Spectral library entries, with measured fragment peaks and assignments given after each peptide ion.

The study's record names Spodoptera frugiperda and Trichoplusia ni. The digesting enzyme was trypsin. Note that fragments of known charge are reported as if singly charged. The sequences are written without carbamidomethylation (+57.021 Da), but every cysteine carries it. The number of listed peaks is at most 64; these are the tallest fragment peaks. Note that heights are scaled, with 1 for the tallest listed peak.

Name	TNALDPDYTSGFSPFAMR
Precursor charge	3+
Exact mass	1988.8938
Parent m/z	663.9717
120.081 [0.626] "Imm-F",
129.912 [0.097],
136.076 [0.485] "Imm-Y",
136.689 [0.104],
175.119 [0.142] "y1",
199.179 [0.141],
204.895 [0.113],
213.087 [0.155] "internal DP",
216.098 [0.532] "b2",
239.170 [0.117],
287.136 [0.539] "b3",
289.386 [0.117],
304.129 [0.146],
311.163 [0.217] "y5^2+",
327.129 [0.467],
427.343 [0.134],
524.268 [0.189] "y4",
621.322 [0.782] "y5",
708.348 [1.000] "y6",
727.328 [0.386] "b7",
855.425 [0.246] "y7",
857.408 [0.181],
912.441 [0.680] "y8",
999.475 [0.908] "y9",
1021.549 [0.170],
1100.532 [0.189] "y10"
P(correct): 0.99

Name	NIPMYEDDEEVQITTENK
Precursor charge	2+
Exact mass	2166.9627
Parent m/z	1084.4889
128.168 [0.045],
129.102 [0.081] "y1-H2O",
136.076 [0.056] "Imm-Y",
145.234 [0.040],
153.102 [0.389],
155.118 [0.052],
162.723 [0.040],
183.112 [0.075],
200.140 [1.000] "a2",
201.106 [0.706] "internal PM-CO",
226.118 [0.038],
228.134 [0.221] "b2",
229.101 [0.645] "internal PM",
261.156 [0.481] "y2",
265.116 [0.043],
267.117 [0.080],
293.114 [0.076] "internal YE",
322.000 [0.043],
325.188 [0.088] "b3",
372.189 [0.091] "y3-H2O",
390.199 [0.204] "y3",
392.163 [0.360] "internal PMY",
409.217 [0.045],
418.174 [0.053],
426.235 [0.047],
491.248 [0.323] "y4",
493.215 [0.057],
521.205 [0.294] "internal PMYE",
575.275 [0.059] "y5-NH3",
592.293 [0.881] "y5",
618.199 [0.053],
636.230 [0.283],
705.377 [0.334] "y6",
733.249 [0.080],
751.263 [0.205] "internal PMYEDD",
781.245 [0.049],
816.420 [0.098] "y7-NH3",
833.438 [0.489] "y7",
845.328 [0.060],
862.307 [0.073],
880.311 [0.237],
932.510 [0.293] "y8",
962.412 [0.087] "y16-NH3^2+",
981.355 [0.060],
1009.356 [0.280],
1010.343 [0.169],
1061.553 [0.306] "y9",
1108.416 [0.372],
1190.592 [0.149] "y10",
1236.481 [0.168] "b10",
1305.628 [0.376] "y11",
1349.554 [0.071],
1420.642 [0.672] "y12",
1531.682 [0.083] "y13-H2O",
1532.661 [0.058] "y13-NH3",
1549.698 [0.379] "y13",
1550.681 [0.249],
1645.092 [0.052],
1712.742 [0.739] "y14",
1714.776 [0.067],
1844.791 [0.157],
1940.843 [0.444] "y16",
1940.861 [0.150],
1982.609 [0.060]
P(correct): 0.99

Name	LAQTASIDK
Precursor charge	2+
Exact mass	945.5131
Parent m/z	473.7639
126.561 [0.036],
129.103 [0.059] "y1-H2O",
141.055 [0.029],
147.113 [0.208] "y1",
157.134 [0.748] "a2",
178.211 [0.149],
183.077 [0.056],
185.129 [0.449] "b2",
185.165 [0.064],
200.102 [0.069] "internal AQ",
207.113 [0.069],
212.103 [0.051],
262.140 [0.456] "y2",
313.185 [0.044] "b3",
353.147 [0.060],
355.197 [0.048],
371.158 [0.075],
375.224 [0.212] "y3",
438.233 [0.073],
462.257 [0.349] "y4",
465.262 [0.075],
533.292 [0.391] "y5",
598.287 [0.062],
621.341 [0.046],
634.342 [0.842] "y6",
744.390 [0.979] "y7-H2O",
745.378 [0.730] "y7-NH3",
762.401 [0.688] "y7",
798.402 [0.131],
815.423 [0.068] "y8-H2O",
817.456 [0.496],
833.437 [1.000] "y8",
945.551 [0.966]
P(correct): 0.99